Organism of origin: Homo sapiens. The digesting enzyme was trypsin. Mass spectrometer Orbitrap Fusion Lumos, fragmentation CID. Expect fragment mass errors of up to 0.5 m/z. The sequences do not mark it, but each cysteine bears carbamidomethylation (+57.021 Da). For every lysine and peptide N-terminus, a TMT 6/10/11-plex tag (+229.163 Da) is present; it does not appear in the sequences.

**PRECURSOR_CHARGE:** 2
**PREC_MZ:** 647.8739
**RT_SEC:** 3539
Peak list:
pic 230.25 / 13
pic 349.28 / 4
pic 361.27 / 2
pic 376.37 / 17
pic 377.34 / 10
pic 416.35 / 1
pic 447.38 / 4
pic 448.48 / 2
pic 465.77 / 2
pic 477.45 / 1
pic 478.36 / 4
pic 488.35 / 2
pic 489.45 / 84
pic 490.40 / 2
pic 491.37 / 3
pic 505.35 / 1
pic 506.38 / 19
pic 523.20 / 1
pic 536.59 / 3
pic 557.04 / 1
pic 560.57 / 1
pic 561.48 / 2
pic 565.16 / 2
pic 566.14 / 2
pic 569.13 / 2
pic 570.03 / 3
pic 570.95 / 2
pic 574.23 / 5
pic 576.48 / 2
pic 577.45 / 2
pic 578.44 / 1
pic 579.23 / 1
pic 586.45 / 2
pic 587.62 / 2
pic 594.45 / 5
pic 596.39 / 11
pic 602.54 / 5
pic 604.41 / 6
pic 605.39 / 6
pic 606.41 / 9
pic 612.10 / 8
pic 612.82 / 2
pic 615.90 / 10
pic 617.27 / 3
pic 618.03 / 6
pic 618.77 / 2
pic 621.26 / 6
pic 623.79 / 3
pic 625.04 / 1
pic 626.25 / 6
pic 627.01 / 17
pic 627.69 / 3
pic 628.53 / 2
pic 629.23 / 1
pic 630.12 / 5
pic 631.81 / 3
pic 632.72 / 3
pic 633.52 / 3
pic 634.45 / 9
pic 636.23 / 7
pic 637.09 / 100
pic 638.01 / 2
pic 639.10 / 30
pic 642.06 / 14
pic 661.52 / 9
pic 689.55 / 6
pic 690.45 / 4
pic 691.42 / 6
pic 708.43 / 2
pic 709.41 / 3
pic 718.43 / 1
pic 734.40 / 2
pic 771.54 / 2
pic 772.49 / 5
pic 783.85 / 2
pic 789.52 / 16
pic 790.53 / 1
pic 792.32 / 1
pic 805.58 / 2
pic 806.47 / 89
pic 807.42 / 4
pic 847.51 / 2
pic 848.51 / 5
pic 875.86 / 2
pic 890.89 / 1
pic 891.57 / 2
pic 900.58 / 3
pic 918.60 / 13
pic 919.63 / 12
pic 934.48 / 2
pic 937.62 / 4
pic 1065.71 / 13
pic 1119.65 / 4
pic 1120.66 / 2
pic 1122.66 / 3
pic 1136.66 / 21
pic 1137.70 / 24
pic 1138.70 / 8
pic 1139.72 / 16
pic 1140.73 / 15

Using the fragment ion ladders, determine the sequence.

In neutral form, the 2+ precursor at m/z 647.8739 has a mass of 1293.733 Da.

y-ion ladder, read starting at the C-terminus, from H2O plus a proton (19.018):
y1 376.37: +357.35 = K(+229.16)
y2 489.45: +113.08 = L/I
y3 604.41: +114.96 = D
y4 661.52: +57.11 = G
y5 789.52: +128.00 = Q
y6 918.60: +129.08 = E
Whole peptide (MH+) minus the last y ion: 376.14 = F with the terminal +229.16

b fragments, read from the N-terminus, starting with one proton (1.007):
b1 377.34: +376.33 = F with the terminal +229.16
b2 506.38: +129.04 = E
b3 634.45: +128.07 = Q
b4 691.42: +56.97 = G
b5 806.47: +115.05 = D
Mass difference, last b ion to MH+ minus H2O: 470.26 = tentatively K(+229.16) + L/I, order unknown

The assignment is FEQGDIK, and calculation gives its mass as 1293.733 Da. The ladders do not distinguish L from I.

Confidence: 98%
Identified fragments: 806.47 is b5, 489.45 is y2, 639.10 is precursor-H2O 2+, 506.38 is b2, 376.37 is y1, 789.52 is y5, 918.60 is y6, 377.34 is b1, 606.41 is a3, 661.52 is y4, 634.45 is b3, 691.42 is b4, 604.41 is y3, 772.49 is y5-NH3, 478.36 is a2, 349.28 is a1, 807.42 is b5 isotope, 900.58 is y6-H2O, 490.40 is y2 isotope, 891.57 is a6, 790.53 is y5 isotope